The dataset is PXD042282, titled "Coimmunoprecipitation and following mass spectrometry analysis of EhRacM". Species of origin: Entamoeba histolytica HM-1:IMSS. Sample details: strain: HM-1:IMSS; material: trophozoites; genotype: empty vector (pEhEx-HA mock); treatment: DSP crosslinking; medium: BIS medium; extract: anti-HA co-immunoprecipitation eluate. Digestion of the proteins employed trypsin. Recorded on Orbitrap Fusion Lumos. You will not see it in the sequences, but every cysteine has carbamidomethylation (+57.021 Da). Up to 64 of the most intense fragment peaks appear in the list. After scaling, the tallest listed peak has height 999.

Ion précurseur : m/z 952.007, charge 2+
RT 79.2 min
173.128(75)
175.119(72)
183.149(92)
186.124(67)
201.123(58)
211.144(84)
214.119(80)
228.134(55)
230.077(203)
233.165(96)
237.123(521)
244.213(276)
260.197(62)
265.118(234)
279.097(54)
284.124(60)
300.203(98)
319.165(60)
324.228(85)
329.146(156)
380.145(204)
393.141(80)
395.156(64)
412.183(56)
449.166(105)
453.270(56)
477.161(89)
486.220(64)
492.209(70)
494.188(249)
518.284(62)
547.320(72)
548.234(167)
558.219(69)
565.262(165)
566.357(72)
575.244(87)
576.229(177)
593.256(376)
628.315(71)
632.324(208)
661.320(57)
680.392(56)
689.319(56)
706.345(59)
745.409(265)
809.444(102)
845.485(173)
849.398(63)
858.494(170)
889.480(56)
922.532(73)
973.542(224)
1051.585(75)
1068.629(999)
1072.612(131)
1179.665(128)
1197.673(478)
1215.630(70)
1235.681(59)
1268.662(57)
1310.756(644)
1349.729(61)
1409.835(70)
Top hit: TYDNVIEPIILNEELK
Assignment confidence: confident
Modifications: none; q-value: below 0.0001; Protein: Rap-GAP domain-containing protein (EHI_172500, C4MA51); Organism: Entamoeba histolytica; Neutral mass: 1901.999 Da; Order not shown by the fragments: T1-Y2, P8-I9, L15-K16
Annotated peaks:
183.15,internal-PI-CO
186.12,internal-NV-CO
211.14,internal-PI
214.12,internal-NV
228.13,internal-LN
230.08,internal-DN
237.12,a2
260.20,y2
265.12,b2
279.10,internal-YD
324.23,internal-PII
329.15,internal-DNV
380.15,b3
393.14,internal-YDN
453.27,internal-IEPI
477.16,b4-NH3
486.22,internal-LNEE
492.21,internal-YDNV
494.19,b4
518.28,y4
565.26,a5
575.24,b5-H2O
576.23,b5-NH3
593.26,b5
632.32,y5
689.32,b6-NH3
706.35,b6
745.41,y6
858.49,y7
1068.63,y9
1179.67,y10-H2O
1197.67,y10
1310.76,y11
1409.84,y12